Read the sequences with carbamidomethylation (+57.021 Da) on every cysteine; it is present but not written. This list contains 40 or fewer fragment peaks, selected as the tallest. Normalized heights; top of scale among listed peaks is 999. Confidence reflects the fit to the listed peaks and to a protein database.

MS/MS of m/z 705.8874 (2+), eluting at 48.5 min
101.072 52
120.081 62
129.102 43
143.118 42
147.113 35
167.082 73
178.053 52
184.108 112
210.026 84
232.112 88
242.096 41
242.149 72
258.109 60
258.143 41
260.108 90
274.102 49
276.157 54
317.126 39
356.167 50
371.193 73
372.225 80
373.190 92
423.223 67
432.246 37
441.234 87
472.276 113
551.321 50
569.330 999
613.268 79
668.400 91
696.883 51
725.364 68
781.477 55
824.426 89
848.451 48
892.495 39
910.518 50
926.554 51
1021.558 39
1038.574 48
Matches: {"QMLQELVPPVEK": 0.99}
Molecular formula: C63H107N15O19S
Precursor mass error: +1.0 ppm
Bond coverage: 9 of 11
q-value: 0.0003
Ion assignments:
m/z 101.072: a1
m/z 129.102: y1-H2O
m/z 147.113: y1
m/z 232.112: a2
m/z 242.096: b2-H2O
m/z 242.149: LQ internal
m/z 258.109: QE internal
m/z 258.143: y2-H2O
m/z 260.108: b2
m/z 276.157: y2
m/z 356.167: b3-NH3
m/z 371.193: LQE internal
m/z 373.190: b3
m/z 423.223: PPVE internal
m/z 472.276: y4
m/z 551.321: y5-H2O
m/z 569.330: y5
m/z 613.268: b5-NH3
m/z 668.400: y6
m/z 696.883: precursor-H2O++
m/z 725.364: b6-H2O
m/z 781.477: y7
m/z 824.426: b7-H2O
m/z 910.518: y8
m/z 1021.558: y9-NH3
m/z 1038.574: y9

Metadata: Proteins were digested with trypsin. Acquisition details: instrument Q Exactive, fragmentation HCD.